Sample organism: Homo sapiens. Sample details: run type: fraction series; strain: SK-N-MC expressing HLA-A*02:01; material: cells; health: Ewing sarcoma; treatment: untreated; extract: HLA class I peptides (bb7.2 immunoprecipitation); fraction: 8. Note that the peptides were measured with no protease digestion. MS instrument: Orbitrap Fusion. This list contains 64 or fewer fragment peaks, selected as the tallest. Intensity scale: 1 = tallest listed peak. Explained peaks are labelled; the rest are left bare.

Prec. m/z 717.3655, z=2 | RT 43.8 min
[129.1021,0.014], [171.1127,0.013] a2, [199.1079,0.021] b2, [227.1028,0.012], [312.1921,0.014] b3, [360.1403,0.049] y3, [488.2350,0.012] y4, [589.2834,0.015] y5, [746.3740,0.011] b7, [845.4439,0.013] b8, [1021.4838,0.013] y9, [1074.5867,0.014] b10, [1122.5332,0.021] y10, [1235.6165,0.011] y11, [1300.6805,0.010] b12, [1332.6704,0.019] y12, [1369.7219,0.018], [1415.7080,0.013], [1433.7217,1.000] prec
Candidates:
1. TPLTSM(ox)VVTKPED - 0.99
Formula: C61H104N14O23S
Calculated monoisotopic mass: 1432.7119 Da
Bonds covered: 9 of 12
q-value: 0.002